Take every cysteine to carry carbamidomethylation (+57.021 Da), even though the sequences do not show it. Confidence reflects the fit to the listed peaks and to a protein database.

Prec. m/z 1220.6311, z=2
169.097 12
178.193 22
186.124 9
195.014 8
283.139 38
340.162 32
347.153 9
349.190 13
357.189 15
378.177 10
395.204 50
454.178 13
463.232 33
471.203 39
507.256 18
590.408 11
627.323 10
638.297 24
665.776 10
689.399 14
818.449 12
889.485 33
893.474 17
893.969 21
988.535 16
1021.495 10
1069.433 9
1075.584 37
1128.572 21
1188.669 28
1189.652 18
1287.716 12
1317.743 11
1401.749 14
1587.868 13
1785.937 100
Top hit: LAPANGMPTGENVISVAELINAMK - confident, 99%
PTMs: none | Molecular formula: C105H178N28O34S2 | Calculated mass: 2439.2502 Da | Precursor error: -1.0 ppm | Matched intensity: 71% | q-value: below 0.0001
Labelled peaks:
169.097 12 internal AP
178.193 22 n/a
186.124 9 n/a
195.014 8 n/a
283.139 38 internal PAN
340.162 32 internal PANG
347.153 9 n/a
349.190 13 y3
357.189 15 n/a
378.177 10 n/a
395.204 50 n/a
454.178 13 n/a
463.232 33 y4
471.203 39 internal PANGM
507.256 18 b6-NH3
590.408 11 n/a
627.323 10 n/a
638.297 24 b7-NH3
665.776 10 n/a
689.399 14 y6
818.449 12 y7
889.485 33 y8
893.474 17 y17++
893.969 21 y17++ 13C
988.535 16 y9
1021.495 10 b11-H2O
1069.433 9 n/a
1075.584 37 y10
1128.572 21 y22++
1188.669 28 y11
1189.652 18 n/a
1287.716 12 y12
1317.743 11 n/a
1401.749 14 n/a
1587.868 13 y15
1785.937 100 y17

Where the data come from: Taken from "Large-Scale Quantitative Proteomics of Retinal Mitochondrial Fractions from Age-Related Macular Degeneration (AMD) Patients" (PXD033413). In terms of species, the sample is from Homo sapiens. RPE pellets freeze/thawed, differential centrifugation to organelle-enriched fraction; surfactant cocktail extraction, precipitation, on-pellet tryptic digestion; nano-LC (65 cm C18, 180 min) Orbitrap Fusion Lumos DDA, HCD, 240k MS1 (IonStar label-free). Sample details: material: retinal pigment epithelium, organelle-enriched fraction; clinical group: no AMD (Minnesota Grading System stage 1). Proteins were subjected to digestion with trypsin. Data were collected on Orbitrap Fusion Lumos.